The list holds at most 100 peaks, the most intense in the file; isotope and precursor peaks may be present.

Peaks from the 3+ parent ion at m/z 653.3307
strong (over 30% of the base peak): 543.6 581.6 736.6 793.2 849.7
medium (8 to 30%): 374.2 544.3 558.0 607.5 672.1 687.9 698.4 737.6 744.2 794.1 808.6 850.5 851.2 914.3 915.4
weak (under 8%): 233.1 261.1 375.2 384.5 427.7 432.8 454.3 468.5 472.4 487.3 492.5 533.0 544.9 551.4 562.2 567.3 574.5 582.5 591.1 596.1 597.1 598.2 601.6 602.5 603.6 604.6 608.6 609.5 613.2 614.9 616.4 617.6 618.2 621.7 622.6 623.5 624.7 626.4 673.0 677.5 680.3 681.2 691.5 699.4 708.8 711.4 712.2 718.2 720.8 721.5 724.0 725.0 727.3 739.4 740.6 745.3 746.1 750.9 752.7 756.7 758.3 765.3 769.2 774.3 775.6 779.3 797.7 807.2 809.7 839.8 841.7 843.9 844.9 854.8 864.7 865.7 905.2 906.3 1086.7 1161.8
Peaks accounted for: 698.4 y6; 558.0 y9++; 607.5 y10++; 672.1 y11++; 736.6 y12++; 793.2 y13++; 849.7 y14++; 914.3 y15++; 261.1 b2; 374.2 b3; 616.4 b5; 543.6 b9-H2O++; 233.1 a2; 699.4 y6 isotope
Sequences that fit: {"MELLEEVMERPPESIR": "99%"}
PTMs: none
Elemental formula: C83H140N22O28S2
Theoretical neutral mass: 1956.9649 Da
Precursor mass error: +2.7 ppm
Explained intensity: 47%
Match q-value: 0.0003
Neutral mass: 1956.970 Da
Residues whose order the peaks leave open: M8-R10, P11-R16

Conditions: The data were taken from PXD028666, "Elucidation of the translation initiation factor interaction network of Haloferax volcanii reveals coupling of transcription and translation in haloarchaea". organism=Haloferax volcanii. The digestion used trypsin. Fragment spectra were generated by CID and measured on LTQ Orbitrap Velos. Fragment masses are of low resolution, good to about 0.5 m/z.